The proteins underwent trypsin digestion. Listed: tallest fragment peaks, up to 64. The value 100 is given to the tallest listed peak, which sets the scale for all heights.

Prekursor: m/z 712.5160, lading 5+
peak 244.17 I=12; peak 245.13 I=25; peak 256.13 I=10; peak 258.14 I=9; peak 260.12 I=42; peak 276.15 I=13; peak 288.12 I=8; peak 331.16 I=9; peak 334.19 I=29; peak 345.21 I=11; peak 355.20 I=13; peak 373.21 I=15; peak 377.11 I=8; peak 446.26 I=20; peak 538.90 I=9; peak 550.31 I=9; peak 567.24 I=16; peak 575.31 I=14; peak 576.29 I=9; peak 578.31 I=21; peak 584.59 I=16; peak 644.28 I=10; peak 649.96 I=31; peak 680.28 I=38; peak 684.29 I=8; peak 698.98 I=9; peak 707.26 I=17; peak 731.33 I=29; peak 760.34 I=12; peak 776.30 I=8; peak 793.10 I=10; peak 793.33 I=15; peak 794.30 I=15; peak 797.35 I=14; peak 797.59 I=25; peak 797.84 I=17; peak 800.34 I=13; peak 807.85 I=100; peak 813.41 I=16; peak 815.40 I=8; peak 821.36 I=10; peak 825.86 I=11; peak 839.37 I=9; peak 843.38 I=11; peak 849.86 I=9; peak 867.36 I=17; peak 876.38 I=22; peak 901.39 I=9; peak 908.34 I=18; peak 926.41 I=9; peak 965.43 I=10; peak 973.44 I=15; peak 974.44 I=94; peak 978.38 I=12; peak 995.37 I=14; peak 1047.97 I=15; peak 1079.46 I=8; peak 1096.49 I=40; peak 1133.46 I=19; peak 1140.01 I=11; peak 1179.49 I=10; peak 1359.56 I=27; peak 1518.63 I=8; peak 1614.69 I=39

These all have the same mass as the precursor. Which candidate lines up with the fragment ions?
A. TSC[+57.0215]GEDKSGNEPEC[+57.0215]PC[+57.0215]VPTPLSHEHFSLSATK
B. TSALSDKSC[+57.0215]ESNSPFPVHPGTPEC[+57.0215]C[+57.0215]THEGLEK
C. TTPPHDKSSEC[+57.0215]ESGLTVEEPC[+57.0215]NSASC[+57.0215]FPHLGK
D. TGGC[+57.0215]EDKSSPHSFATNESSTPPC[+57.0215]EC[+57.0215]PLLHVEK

B.

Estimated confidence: 99%
Fragment ions: 276.15 -> y(2), 446.26 -> y(4), 575.31 -> y(5), 813.41 -> y(7), 973.44 -> y(8), 1133.46 -> y(9), 567.24 -> y(9)^2, 1359.56 -> y(11), 680.28 -> y(11)^2, 1614.69 -> y(14), 807.85 -> y(14)^2, 538.90 -> y(14)^3, 876.38 -> y(15)^2, 584.59 -> y(15)^3, 974.44 -> y(17)^2, 649.96 -> y(17)^3, 1047.97 -> y(18)^2, 698.98 -> y(18)^3, 1096.49 -> y(19)^2, 731.33 -> y(19)^3, 1140.01 -> y(20)^2, 760.34 -> y(20)^3, 260.12 -> b(3), 373.21 -> b(4), 1079.46 -> b(10), 684.29 -> b(13)^2, 258.14 -> y(2)-H2O, 867.36 -> y(15)-H2O^2, 965.43 -> y(17)-H2O^2, 355.20 -> b(4)-H2O, 797.35 -> b(15)-H2O^2, 797.84 -> b(15)-NH3^2, 345.21 -> a(4), 245.13 -> int PF, 256.13 -> int PGT, 331.16 -> int SDK, 334.19 -> int PVH, 377.11 -> int SC[+57.0215]E, 578.31 -> int PFPVH